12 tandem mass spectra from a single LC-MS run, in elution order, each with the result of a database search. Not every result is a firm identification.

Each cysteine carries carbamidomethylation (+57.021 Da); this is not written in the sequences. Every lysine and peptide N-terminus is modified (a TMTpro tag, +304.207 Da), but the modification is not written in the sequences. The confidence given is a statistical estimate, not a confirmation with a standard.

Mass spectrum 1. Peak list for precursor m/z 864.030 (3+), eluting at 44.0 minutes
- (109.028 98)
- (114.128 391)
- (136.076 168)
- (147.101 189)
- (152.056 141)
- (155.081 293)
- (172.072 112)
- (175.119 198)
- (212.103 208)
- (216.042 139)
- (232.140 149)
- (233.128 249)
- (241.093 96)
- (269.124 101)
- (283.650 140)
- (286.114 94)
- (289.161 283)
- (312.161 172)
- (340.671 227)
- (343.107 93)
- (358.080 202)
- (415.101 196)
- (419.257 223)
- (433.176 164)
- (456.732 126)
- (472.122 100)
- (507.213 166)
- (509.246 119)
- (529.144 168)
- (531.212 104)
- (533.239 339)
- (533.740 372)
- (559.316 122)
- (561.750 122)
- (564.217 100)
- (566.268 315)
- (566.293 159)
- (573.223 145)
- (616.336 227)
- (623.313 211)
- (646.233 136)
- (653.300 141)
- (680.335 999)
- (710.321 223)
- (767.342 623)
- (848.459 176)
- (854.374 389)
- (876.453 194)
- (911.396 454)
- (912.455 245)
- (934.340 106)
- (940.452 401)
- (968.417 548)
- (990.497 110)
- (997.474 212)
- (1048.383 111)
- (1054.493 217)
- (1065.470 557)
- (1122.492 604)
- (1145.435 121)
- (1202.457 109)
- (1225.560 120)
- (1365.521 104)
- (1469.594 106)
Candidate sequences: {"NM(+15.99)GGPYGGGNY(+79.97)GPGGSGGSGGYGGR": "99%"}
PTMs: oxidation on M2 and phosphorylation on Y11; Theoretical neutral mass: 2589.0665 Da; Source protein: Heterogeneous nuclear ribonucleoproteins A2/B1 (HNRNPA2B1, P22626); Position in protein: 326-350
Peak annotations: 136.076 is immonium Y, 155.081 is int. GP, 172.072 is int. GN, 175.119 is y_1, 212.103 is int. GGP, 216.042 is immonium Y(ph), 232.140 is y_2, 269.124 is int. GPGG, 286.114 is int. GGGN, 289.161 is y_3, 358.080 is int. NY(+79.97), 415.101 is int. GNY(+79.97), 419.257 is b_1, 472.122 is int. GGNY(+79.97), 509.246 is y_5, 533.239 is y_13 2+, 533.740 is y_13 2+ isotope, 559.316 is b_3-CH4SO, 561.750 is y_14 2+, 566.268 is y_6, 566.293 is b_2, 616.336 is b_4-CH4SO, 623.313 is b_3, 653.300 is y_7, 680.335 is b_4, 710.321 is y_8, 767.342 is y_9, 854.374 is y_10, 876.453 is b_6-CH4SO, 911.396 is y_11, 912.455 is a_6, 940.452 is b_6, 968.417 is y_12, 990.497 is b_8-CH4SO, 997.474 is b_7, 1054.493 is b_8, 1065.470 is y_13, 1122.492 is y_14, 1225.560 is b_10, 1365.521 is y_15

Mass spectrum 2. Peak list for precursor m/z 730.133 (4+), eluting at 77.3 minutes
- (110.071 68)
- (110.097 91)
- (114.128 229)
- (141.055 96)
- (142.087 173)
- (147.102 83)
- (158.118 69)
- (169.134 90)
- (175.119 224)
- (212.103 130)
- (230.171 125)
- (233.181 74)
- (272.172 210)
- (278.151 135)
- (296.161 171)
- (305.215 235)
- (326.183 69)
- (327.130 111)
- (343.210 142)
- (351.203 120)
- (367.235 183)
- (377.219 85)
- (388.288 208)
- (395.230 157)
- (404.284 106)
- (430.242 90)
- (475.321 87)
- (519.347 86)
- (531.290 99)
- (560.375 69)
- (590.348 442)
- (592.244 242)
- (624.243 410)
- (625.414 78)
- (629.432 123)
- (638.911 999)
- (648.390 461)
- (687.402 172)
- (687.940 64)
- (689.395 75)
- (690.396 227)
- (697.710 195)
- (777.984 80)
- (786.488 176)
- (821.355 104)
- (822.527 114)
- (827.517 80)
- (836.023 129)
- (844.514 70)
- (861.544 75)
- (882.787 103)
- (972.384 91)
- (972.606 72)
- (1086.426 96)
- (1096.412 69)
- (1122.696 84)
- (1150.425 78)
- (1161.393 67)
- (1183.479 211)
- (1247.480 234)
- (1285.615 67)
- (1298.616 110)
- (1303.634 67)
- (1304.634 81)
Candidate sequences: {"TLEPVKPPTVPNDY(+79.97)M(+15.99)TSPAR": "99%"}
PTMs: phosphorylation on Y14 and oxidation on M15; Theoretical neutral mass: 2916.4953 Da; Source protein: Abl interactor 1 (ABI1, Q8IZP0); Position in protein: 200-219
Peak annotations: 175.119 is y_1, 278.151 is int. PPT-H2O, 296.161 is int. PPT, 305.215 is cleaved tag, 326.183 is y_3-NH3, 327.130 is int. PND, 343.210 is y_3, 395.230 is int. PPTV, 430.242 is y_4, 519.347 is b_2, 531.290 is y_5, 592.244 is y_10-CH4SO 2+, 624.243 is y_10 2+, 629.432 is int. PVK, 638.911 is b_6 2+, 648.390 is b_3, 786.488 is b_9 2+, 821.355 is y_14 2+, 827.517 is b_10-NH3 2+, 836.023 is b_10 2+, 844.514 is b_5, 972.384 is y_8-CH4SO, 1086.426 is y_9-CH4SO, 1150.425 is y_9, 1183.479 is y_10-CH4SO, 1247.480 is y_10

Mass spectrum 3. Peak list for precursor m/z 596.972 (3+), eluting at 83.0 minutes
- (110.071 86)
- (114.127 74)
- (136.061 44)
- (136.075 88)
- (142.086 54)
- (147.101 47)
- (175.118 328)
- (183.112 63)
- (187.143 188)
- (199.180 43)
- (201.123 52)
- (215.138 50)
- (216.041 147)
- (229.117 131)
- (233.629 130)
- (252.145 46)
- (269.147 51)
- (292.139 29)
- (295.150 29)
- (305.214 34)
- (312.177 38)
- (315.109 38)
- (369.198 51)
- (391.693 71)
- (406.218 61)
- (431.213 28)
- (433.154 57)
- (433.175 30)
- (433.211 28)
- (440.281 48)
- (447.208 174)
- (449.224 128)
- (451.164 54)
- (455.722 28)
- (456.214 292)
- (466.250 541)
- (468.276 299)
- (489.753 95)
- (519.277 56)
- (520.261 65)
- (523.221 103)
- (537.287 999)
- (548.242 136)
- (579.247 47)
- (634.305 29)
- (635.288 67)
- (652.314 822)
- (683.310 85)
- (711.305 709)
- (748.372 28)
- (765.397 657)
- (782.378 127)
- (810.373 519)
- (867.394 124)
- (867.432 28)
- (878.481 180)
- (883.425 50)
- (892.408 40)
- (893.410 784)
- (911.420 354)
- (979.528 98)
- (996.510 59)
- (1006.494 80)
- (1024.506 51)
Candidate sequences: {"Y(+79.97)YVTIIDAPGHR": "65%", "YY(+79.97)VTIIDAPGHR": "35%"}
Peak annotations, taking the likeliest candidate: 110.071 is immonium H, 136.075 is immonium Y, 175.118 is y_1, 183.112 is int. VT-H2O, 187.143 is int. TI-CO, 201.123 is int. VT, 215.138 is int. TI, 216.041 is immonium Y(ph), 229.117 is int. ID, 233.629 is y_4 2+, 269.147 is y_5 2+, 292.139 is int. PGH, 295.150 is y_2-NH3, 305.214 is cleaved tag, 312.177 is y_2, 369.198 is y_3, 449.224 is y_4-NH3, 466.250 is y_4, 520.261 is y_5-NH3, 537.287 is y_5, 548.242 is b_1, 634.305 is y_6-H2O, 635.288 is y_6-NH3, 652.314 is y_6, 683.310 is a_2, 711.305 is b_2, 748.372 is y_7-NH3, 765.397 is y_7, 782.378 is a_3, 810.373 is b_3, 878.481 is y_8, 883.425 is a_4, 893.410 is b_4-H2O, 911.420 is b_4, 979.528 is y_9, 996.510 is a_5, 1006.494 is b_5-H2O, 1024.506 is b_5

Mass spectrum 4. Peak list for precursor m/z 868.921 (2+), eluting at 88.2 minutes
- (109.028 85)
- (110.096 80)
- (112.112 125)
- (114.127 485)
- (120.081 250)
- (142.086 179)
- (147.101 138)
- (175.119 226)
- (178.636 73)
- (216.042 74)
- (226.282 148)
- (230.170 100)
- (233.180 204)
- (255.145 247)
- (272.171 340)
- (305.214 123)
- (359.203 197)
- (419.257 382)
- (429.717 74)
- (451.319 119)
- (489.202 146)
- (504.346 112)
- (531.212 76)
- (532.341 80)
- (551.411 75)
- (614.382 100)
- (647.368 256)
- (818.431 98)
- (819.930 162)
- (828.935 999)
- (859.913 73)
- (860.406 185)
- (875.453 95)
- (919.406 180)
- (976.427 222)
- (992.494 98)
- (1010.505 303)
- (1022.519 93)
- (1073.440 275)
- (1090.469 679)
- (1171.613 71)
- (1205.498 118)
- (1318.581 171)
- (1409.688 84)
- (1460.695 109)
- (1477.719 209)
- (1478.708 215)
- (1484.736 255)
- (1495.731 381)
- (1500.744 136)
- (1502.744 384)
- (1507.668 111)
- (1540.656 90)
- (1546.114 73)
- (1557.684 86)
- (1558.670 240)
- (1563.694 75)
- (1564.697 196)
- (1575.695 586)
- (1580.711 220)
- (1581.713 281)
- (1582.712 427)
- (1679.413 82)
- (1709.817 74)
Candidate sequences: {"NLDNGGFY(+79.97)ISPR": "99%"}
PTMs: phosphorylation on Y8; Theoretical neutral mass: 1735.8255 Da; Source protein: Tyrosine-protein kinase Lck (LCK, P06239); Position in protein: 185-196
Peak annotations: 120.081 is immonium F, 175.119 is y_1, 216.042 is immonium Y(ph), 255.145 is y_2-NH3, 272.171 is y_2, 305.214 is cleaved tag, 359.203 is y_3, 419.257 is b_1, 504.346 is a_2, 532.341 is b_2, 647.368 is b_3, 818.431 is b_5, 819.930 is precursor-H3PO4 2+, 859.913 is precursor-H2O 2+, 860.406 is precursor-NH3 2+, 875.453 is b_6, 919.406 is y_7, 976.427 is y_8, 1022.519 is b_7, 1073.440 is y_9-NH3, 1090.469 is y_9, 1205.498 is y_10, 1318.581 is y_11

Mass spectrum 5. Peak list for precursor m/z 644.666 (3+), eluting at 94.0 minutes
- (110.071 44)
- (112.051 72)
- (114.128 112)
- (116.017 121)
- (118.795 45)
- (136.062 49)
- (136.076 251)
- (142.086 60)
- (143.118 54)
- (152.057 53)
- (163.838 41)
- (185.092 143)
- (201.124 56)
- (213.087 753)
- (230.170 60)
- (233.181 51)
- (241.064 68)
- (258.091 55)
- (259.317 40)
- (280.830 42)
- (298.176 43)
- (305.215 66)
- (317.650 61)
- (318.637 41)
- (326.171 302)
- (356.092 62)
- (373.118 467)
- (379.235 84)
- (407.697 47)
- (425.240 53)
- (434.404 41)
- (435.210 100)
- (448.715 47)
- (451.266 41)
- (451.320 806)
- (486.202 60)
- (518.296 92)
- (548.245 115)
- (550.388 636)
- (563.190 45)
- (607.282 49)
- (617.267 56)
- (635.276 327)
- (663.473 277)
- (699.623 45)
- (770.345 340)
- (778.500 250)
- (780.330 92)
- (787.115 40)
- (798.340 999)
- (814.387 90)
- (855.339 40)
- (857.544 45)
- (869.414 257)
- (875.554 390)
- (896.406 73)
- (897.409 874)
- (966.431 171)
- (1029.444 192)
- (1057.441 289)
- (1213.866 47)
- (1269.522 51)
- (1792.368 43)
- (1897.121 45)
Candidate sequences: {"Y(+79.97)SYVCPDLVK": "99%"}
PTMs: phosphorylation on Y1; Theoretical neutral mass: 1930.9761 Da; Source protein: Actin-related protein 3 (ACTR3, P61158); Position in protein: 231-240
Peak annotations: 136.076 is immonium Y, 185.092 is int. PD-CO, 213.087 is int. PD, 258.091 is int. CP, 305.215 is cleaved tag, 326.171 is int. PDL, 373.118 is int. CPD, 425.240 is int. PDLV, 451.320 is y_1, 486.202 is int. CPDL, 518.296 is y_6 2+, 548.245 is b_1, 550.388 is y_2, 607.282 is a_2, 617.267 is b_2-H2O, 635.276 is b_2, 663.473 is y_3, 770.345 is a_3, 778.500 is y_4, 780.330 is b_3-H2O, 798.340 is b_3, 857.544 is y_5-H2O, 869.414 is a_4, 875.554 is y_5, 897.409 is b_4, 1029.444 is a_5, 1057.441 is b_5, 1269.522 is b_7

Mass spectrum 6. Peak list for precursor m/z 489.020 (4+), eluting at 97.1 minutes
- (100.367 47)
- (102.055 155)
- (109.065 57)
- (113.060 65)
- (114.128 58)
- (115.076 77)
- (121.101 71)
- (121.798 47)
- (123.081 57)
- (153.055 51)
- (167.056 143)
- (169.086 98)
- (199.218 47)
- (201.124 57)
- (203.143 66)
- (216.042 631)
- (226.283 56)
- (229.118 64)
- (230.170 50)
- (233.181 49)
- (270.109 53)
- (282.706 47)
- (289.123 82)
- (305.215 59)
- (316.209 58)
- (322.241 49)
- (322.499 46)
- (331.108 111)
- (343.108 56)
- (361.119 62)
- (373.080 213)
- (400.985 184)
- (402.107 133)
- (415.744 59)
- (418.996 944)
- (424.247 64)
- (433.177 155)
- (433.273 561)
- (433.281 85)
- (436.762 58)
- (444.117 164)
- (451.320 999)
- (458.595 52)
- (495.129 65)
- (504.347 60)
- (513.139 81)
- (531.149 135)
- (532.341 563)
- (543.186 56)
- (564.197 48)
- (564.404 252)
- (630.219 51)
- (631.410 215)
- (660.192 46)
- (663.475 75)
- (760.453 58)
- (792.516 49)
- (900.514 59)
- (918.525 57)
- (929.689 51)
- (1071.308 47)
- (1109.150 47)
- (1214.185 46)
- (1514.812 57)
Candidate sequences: {"QVVESAY(+79.97)EVIK": "98%"}
PTMs: phosphorylation on Y7; Theoretical neutral mass: 1952.0517 Da; Source protein: L-lactate dehydrogenase A chain (LDHA, P00338); Position in protein: 233-243
Peak annotations: 102.055 is immonium E, 216.042 is immonium Y(ph), 282.706 is y_2 2+, 305.215 is cleaved tag, 402.107 is int. SAY(+79.97), 433.273 is b_1, 444.117 is int. AY(+79.97)E, 451.320 is y_1, 504.347 is a_2, 531.149 is int. ESAY(+79.97), 532.341 is b_2, 543.186 is int. AY(+79.97)EV, 564.404 is y_2, 631.410 is b_3, 663.475 is y_3, 760.453 is b_4, 792.516 is y_4, 900.514 is b_6-H2O, 918.525 is b_6

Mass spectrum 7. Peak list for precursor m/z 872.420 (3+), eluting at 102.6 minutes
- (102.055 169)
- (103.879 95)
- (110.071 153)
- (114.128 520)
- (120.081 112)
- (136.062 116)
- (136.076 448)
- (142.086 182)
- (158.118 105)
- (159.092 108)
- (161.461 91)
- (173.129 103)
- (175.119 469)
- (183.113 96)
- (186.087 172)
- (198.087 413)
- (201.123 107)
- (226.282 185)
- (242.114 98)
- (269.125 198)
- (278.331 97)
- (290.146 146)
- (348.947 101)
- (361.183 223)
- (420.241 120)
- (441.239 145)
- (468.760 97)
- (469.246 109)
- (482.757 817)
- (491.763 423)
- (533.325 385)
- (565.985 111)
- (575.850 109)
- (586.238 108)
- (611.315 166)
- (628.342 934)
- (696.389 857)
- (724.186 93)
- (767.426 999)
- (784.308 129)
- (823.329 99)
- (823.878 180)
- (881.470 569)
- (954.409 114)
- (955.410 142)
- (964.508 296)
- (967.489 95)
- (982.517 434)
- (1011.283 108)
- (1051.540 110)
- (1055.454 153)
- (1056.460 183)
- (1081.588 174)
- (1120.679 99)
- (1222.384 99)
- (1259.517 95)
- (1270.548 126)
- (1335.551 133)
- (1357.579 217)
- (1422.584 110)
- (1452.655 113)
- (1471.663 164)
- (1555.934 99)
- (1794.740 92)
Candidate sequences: {"DLYANTVLSGGTTM(+15.99)Y(+79.97)PGIADR": "90%", "DLYANTVLSGGTT(+79.97)M(+15.99)YPGIADR": "5%"}
PTMs: oxidation on M14 and phosphorylation on Y15; Theoretical neutral mass: 2614.2311 Da
Peak annotations, taking the likeliest candidate: 136.076 is immonium Y, 173.129 is int. TV-CO, 175.119 is y_1, 183.113 is int. TV-H2O, 186.087 is int. AN, 201.123 is int. TV, 290.146 is y_2, 361.183 is y_3, 420.241 is b_1, 533.325 is b_2, 611.315 is y_6-NH3, 628.342 is y_6, 696.389 is b_3, 767.426 is b_4, 881.470 is b_5, 954.409 is y_8-CH4SO, 964.508 is b_6-H2O, 982.517 is b_6, 1055.454 is y_9-CH4SO, 1056.460 is y_9-CH4SO isotope, 1081.588 is b_7, 1259.517 is y_11-H2O, 1270.548 is y_12-CH4SO, 1357.579 is y_13-CH4SO

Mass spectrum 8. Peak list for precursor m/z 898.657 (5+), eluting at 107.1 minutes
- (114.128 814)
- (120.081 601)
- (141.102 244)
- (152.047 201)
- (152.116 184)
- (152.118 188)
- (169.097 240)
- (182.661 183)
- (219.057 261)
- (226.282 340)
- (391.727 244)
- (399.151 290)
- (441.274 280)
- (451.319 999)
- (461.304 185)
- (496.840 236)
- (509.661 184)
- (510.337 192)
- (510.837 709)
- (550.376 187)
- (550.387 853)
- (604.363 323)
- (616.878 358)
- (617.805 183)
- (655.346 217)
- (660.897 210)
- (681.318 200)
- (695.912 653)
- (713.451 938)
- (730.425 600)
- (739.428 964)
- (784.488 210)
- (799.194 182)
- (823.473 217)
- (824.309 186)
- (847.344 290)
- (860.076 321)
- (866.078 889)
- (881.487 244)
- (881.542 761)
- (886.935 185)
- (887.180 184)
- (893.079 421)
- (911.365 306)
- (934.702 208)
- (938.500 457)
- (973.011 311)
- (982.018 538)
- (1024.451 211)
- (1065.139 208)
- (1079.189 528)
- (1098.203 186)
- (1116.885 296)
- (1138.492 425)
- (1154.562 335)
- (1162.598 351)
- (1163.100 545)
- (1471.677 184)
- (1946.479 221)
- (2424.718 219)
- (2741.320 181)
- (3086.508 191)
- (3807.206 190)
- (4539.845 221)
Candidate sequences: {"KPSVPDSASPADDSFVDPGERLY(+79.97)DLNM(+15.99)PAYVK": "90%"}
PTMs: phosphorylation on Y23 and oxidation on M27; Theoretical neutral mass: 4488.2382 Da; Source protein: SH2/SH3 adapter protein NCK1 (NCK1, P16333); Position in protein: 83-114
Peak annotations: 120.081 is immonium F, 141.102 is int. PA-CO, 169.097 is int. PA, 399.151 is int. PADD, 441.274 is y_5 2+, 451.319 is y_1, 461.304 is b_3 2+, 510.837 is b_4 2+, 550.387 is y_2, 616.878 is b_6 2+, 695.912 is b_8 2+, 713.451 is y_3, 730.425 is b_9-H2O 2+, 739.428 is b_9 2+, 784.488 is y_4, 823.473 is b_11 2+, 881.542 is y_5, 938.500 is b_13 2+, 973.011 is b_14-H2O 2+, 982.018 is b_14 2+, 1154.562 is b_26 3+, 1162.598 is b_17 2+, 1163.100 is b_17 2+ isotope

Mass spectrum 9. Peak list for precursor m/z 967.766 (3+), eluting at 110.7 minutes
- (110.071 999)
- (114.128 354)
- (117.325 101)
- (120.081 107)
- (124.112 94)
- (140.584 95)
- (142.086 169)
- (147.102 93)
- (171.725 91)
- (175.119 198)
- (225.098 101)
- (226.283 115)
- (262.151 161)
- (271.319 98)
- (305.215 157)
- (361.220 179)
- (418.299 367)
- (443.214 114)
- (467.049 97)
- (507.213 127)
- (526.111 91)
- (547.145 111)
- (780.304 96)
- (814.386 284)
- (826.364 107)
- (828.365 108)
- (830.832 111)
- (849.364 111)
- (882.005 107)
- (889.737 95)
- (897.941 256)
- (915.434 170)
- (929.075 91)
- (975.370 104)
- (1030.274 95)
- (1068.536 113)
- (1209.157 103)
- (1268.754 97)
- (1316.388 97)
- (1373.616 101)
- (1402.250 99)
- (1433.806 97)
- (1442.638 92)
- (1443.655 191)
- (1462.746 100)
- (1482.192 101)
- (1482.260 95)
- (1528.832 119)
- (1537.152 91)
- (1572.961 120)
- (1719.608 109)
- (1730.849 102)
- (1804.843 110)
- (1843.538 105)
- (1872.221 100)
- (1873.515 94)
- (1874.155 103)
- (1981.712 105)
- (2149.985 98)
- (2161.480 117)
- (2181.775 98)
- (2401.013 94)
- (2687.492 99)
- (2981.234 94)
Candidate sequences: {"LCDFGS(+79.97)ASHVADNDITPY(+79.97)LVSR": "55%", "LCDFGSAS(+79.97)HVADNDITPY(+79.97)LVSR": "35%"}
Source protein: Serine/threonine-protein kinase PRP4 homolog (PRP4K, Q13523); Position in protein: 832-853
Peak annotations, taking the likeliest candidate: 110.071 is immonium H, 120.081 is immonium F, 175.119 is y_1, 262.151 is y_2, 305.215 is cleaved tag, 361.220 is y_3, 418.299 is b_1, 814.386 is y_6, 915.434 is y_7, 1443.655 is y_12

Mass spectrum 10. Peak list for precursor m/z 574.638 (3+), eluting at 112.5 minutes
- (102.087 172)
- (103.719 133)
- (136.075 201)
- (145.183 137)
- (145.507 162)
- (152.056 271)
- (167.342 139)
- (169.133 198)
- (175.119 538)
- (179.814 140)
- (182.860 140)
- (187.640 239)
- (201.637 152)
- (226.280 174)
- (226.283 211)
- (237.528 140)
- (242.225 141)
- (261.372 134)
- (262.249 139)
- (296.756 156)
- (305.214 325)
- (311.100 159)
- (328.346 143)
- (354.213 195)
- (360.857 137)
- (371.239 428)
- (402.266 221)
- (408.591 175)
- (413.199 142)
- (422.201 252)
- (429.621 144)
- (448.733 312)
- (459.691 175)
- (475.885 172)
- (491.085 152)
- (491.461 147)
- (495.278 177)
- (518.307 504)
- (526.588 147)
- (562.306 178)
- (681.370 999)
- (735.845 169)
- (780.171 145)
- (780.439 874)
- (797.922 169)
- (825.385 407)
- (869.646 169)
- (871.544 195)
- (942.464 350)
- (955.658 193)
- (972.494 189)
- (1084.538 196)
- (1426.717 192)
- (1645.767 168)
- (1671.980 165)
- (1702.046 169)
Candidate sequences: {"PPY(+79.97)TVVYFPVR": "98%"}
PTMs: phosphorylation on Y3; Theoretical neutral mass: 1720.8914 Da; Source protein: Glutathione S-transferase P (GSTP1, P09211); Position in protein: 2-12
Peak annotations: 136.075 is immonium Y, 175.119 is y_1, 305.214 is cleaved tag, 354.213 is y_3-NH3, 371.239 is y_3, 402.266 is b_1, 518.307 is y_4, 681.370 is y_5, 780.439 is y_6, 825.385 is b_4-H2O, 942.464 is b_5

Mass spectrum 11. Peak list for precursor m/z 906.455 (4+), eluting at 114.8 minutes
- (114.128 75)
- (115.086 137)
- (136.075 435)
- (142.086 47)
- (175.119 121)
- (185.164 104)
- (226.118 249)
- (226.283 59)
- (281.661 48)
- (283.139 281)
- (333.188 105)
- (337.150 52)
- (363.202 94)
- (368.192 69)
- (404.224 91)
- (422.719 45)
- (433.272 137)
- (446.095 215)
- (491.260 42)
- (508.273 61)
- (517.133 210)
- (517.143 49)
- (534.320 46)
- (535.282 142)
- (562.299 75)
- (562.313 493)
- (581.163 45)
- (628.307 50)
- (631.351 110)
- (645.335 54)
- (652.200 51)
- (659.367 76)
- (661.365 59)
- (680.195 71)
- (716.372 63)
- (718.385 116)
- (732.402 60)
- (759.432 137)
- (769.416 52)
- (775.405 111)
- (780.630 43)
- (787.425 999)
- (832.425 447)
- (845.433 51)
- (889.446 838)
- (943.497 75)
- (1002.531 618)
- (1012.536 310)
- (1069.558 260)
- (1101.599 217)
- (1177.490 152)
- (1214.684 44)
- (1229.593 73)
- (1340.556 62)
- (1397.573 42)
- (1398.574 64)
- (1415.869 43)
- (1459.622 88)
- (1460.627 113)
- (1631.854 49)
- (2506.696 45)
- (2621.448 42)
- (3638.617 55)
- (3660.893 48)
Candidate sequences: {"QEPQPQGPPPAAGAVASY(+79.97)DYLVIGGGSGGLASAR": "50%", "QEPQPQGPPPAAGAVASYDY(+79.97)LVIGGGSGGLASAR": "40%"}
Source protein: Glutathione reductase, mitochondrial (GSR, P00390); Position in protein: 48-81
Peak annotations, taking the likeliest candidate: 136.075 is immonium Y, 175.119 is y_1, 226.118 is int. PQ, 283.139 is int. PQG, 333.188 is y_3, 363.202 is int. PPPA, 368.192 is int. PAAGA, 404.224 is y_4, 433.272 is b_1, 446.095 is int. SY(+79.97)D, 491.260 is int. PPPAAG, 517.133 is int. ASY(+79.97)D, 534.320 is a_2, 562.313 is b_2, 631.351 is y_7, 659.367 is b_3, 718.385 is y_8, 759.432 is a_4, 769.416 is b_4-H2O, 775.405 is y_9, 787.425 is b_4, 832.425 is y_10, 889.446 is y_11, 1002.531 is y_12, 1012.536 is b_6, 1069.558 is b_7, 1101.599 is y_13, 1214.684 is y_14

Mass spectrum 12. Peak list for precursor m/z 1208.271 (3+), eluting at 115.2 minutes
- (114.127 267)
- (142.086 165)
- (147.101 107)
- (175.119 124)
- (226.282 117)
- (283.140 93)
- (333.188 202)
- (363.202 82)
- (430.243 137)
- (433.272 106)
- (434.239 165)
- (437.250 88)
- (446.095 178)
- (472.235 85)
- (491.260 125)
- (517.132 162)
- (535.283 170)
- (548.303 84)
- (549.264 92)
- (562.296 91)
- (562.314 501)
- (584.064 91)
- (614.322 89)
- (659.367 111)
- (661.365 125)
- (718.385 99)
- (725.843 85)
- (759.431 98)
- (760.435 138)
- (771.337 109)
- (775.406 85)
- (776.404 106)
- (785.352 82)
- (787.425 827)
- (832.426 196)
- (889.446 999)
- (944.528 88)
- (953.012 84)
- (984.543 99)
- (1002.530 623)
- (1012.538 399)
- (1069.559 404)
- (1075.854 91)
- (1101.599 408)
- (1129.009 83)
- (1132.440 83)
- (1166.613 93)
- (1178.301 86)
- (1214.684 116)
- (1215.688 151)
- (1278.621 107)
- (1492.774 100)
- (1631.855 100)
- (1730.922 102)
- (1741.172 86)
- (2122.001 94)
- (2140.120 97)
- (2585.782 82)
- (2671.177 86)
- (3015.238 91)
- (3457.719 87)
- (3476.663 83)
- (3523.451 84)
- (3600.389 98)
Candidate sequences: {"QEPQPQGPPPAAGAVASY(+79.97)DYLVIGGGSGGLASAR": "85%", "QEPQPQGPPPAAGAVAS(+79.97)YDYLVIGGGSGGLASAR": "10%"}
PTMs: phosphorylation on Y18; Theoretical neutral mass: 3621.7789 Da; Source protein: Glutathione reductase, mitochondrial (GSR, P00390); Position in protein: 48-81
Peak annotations, taking the likeliest candidate: 175.119 is y_1, 283.140 is int. PQG, 333.188 is y_3, 363.202 is int. PPPA, 433.272 is b_1, 434.239 is int. PPPAA, 446.095 is int. SY(+79.97)D, 491.260 is int. PPPAAG, 517.132 is int. ASY(+79.97)D, 562.314 is b_2, 614.322 is y_7-NH3, 659.367 is b_3, 718.385 is y_8, 759.431 is a_4, 775.406 is y_9, 787.425 is b_4, 832.426 is y_10, 889.446 is y_11, 984.543 is a_6, 1002.530 is y_12, 1012.538 is b_6, 1069.559 is b_7, 1101.599 is y_13, 1166.613 is b_8, 1214.684 is y_14, 1215.688 is y_14 isotope, 1492.774 is y_16

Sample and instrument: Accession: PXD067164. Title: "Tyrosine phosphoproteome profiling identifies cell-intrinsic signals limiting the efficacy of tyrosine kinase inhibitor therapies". The specimen is from Homo sapiens. The sample: material: cultured cancer cells; medium: RPMI-1640 with 10% FBS; extract: phosphotyrosine peptide immunoprecipitation then Fe-NTA enrichment. The proteins underwent trypsin digestion. Acquisition: HCD on Orbitrap Exploris 480.